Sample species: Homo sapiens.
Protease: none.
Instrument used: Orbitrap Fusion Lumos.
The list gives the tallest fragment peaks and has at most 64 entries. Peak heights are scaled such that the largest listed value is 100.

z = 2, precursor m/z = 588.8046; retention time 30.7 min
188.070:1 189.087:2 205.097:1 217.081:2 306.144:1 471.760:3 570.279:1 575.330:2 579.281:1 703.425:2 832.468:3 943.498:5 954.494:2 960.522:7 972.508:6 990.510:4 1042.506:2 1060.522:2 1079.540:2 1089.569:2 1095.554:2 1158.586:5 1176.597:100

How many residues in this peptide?
Length: 9 residues.

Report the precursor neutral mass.
Computed: 1175.595 Da. Method: (m/z − 1.00728) × 2.

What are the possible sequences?
1. SEQEKRLTW (99%)

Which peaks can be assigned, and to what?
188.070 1 ?
189.087 2 a2
205.097 1 y1
217.081 2 b2
306.144 1 y2
471.760 3 y7-H2O++
570.279 1 ?
575.330 2 y4
579.281 1 ?
703.425 2 y5
832.468 3 y6
943.498 5 y7-NH3
954.494 2 b8-H2O
960.522 7 y7
972.508 6 b8
990.510 4 ?
1042.506 2 ?
1060.522 2 ?
1079.540 2 ?
1089.569 2 y8
1095.554 2 ?
1158.586 5 ?
1176.597 100 prec

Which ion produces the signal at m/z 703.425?
The peak at m/z 703.425 is the ion y5, which here means the last 5 residues (KRLTW), charge 1+.